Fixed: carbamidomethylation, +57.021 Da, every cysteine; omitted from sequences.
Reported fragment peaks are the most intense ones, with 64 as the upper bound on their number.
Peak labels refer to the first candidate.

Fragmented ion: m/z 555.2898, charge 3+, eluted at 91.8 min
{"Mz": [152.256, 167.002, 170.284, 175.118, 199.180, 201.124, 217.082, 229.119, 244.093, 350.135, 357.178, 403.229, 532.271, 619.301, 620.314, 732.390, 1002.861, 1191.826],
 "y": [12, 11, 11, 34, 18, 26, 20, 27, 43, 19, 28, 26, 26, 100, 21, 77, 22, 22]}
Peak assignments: 175.12 [y1 +R], 403.23 [y3 +VE], 532.27 [y4 +E], 619.30 [y5 +S], 732.39 [y6 +I], 244.09 [b3 +GAD], 357.18 [b4 +L], 201.12 [int IS], 217.08 [int SE], 229.12 [int DL], 350.14 [int ADY]
First choice: GADLIADYIISEVER (prob. 0.99)
Chemical formula: C73H118N18O26 | Theoretical neutral mass: 1662.8465 Da | Explained intensity: 78% | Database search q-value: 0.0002 | Taxon: Madurella mycetomatis | Measured neutral mass: 1662.848 Da | Specificity: one end was not made by the enzyme

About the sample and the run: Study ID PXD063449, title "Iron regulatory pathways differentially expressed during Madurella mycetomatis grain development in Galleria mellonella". Sampled organism(s): Madurella mycetomatis. Mycelia grown 7 days in iron-deplete medium, ground in liquid nitrogen, SDS lysis, FASP tryptic digest; 250 ng peptides on Dionex RSLCnano with Q Exactive, 2 h 13 min gradient, Top15 DDA; Proteome Discoverer search. Sample details: strain: MM55; material: mycelia; treatment: iron limitation; time: 7 days; medium: iron-deplete yeast nitrogen base with glucose and glutamine, pH 6.5; extract: SDS lysate, FASP tryptic digest. The digest was prepared with trypsin. MS instrument: Q Exactive | fragmentation: HCD.